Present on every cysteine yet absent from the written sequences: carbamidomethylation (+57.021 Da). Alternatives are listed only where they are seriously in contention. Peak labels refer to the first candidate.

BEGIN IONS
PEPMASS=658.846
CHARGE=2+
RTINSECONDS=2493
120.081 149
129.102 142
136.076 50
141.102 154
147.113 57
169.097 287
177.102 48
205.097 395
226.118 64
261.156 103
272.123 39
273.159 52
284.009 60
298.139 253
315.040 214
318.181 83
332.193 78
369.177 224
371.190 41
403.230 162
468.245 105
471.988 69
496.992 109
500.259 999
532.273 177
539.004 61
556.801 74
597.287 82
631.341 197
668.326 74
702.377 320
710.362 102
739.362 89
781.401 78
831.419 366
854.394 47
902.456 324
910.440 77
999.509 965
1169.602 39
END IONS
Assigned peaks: imm(F) (120.081) | y1-H2O (129.102) | int(PA-CO) (141.102) | y1 (147.113) | int(PA) (169.097) | a2 (177.102) | b2 (205.097) | y2 (261.156) | int(AEA) (272.123) | int(PAE) (298.139) | b3 (318.181) | y3 (332.193) | int(PAEA) (369.177) | int(AEAV) (371.190) | y4 (403.230) | int(PAEAV) (468.245) | y10 2+ (500.259) | y5 (532.273) | y11 2+ (556.801) | int(PAEAVE) (597.287) | y6 (631.341) | y7 (702.377) | y8 (831.419) | y9 (902.456) | y10 (999.509)
Best candidate: FGLPAEAVEAANK
ID confidence: confident, 99%
Protein match: Proteasomal ubiquitin receptor ADRM1 (ADRM1, Q16186) | Protein's organism: Homo sapiens | Precursor neutral mass: 1315.677 Da | Residues whose order the peaks leave open: F1-G2

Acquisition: The biological source of the sample is Homo sapiens. Fragment ions were generated by HCD.